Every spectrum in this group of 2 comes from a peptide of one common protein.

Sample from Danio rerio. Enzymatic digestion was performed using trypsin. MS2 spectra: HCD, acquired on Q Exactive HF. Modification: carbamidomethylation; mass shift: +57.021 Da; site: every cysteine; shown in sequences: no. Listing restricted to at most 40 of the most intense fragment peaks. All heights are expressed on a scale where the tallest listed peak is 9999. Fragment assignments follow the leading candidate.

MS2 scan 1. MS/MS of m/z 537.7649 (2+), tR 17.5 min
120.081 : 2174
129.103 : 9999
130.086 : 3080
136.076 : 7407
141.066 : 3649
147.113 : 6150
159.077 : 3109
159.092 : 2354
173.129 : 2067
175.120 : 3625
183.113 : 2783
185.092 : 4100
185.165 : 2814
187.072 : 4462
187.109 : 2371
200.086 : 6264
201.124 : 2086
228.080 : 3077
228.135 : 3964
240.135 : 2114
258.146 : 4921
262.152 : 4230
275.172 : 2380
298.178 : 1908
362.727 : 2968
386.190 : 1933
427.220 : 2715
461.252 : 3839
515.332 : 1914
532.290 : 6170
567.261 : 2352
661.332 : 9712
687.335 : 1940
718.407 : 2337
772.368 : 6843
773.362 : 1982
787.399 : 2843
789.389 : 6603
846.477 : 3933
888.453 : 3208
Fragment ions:
129.103: y1-H2O
661.332: y5
772.368: y6-NH3
789.389: y6
532.290: y4
147.113: y1
258.146: a3
187.072: b2
228.135: internal-VQ
461.252: y3
888.453: y7
159.077: a2
130.086: y1-NH3
275.172: y2
159.092: imm. W
386.190: y6-H2O++
First choice: ADVQEAWQK (0.99)

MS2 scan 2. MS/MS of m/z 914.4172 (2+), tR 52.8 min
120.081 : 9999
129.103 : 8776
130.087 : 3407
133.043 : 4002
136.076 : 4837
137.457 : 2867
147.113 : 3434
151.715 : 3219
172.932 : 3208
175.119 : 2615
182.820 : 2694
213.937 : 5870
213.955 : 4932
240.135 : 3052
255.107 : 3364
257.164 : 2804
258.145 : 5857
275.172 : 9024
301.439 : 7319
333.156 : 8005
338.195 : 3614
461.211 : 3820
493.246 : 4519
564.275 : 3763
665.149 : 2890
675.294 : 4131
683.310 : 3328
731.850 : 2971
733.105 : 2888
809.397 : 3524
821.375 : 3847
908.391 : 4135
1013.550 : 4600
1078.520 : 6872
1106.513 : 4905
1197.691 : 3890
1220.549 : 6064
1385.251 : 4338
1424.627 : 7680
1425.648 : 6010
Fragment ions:
120.081: imm. F
275.172: y2
129.103: y1-H2O
333.156: b3
1424.627: y12
1220.549: y10
258.145: y2-NH3
1106.513: y9
493.246: y3
908.391: b9
821.375: y6
461.211: b5
564.275: y4
147.113: y1
130.087: y1-NH3
First choice: FGQAGFNADVQEAW[Dioxidation]QK (0.90)

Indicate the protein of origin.
Hemoglobin subunit beta-1 (ba1, Q90486).

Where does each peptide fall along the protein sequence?
FGQAGFNADVQEAWQK (119-134), ADVQEAWQK (126-134).

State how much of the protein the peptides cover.
The protein has 148 residues and they cover 16 of them (11%).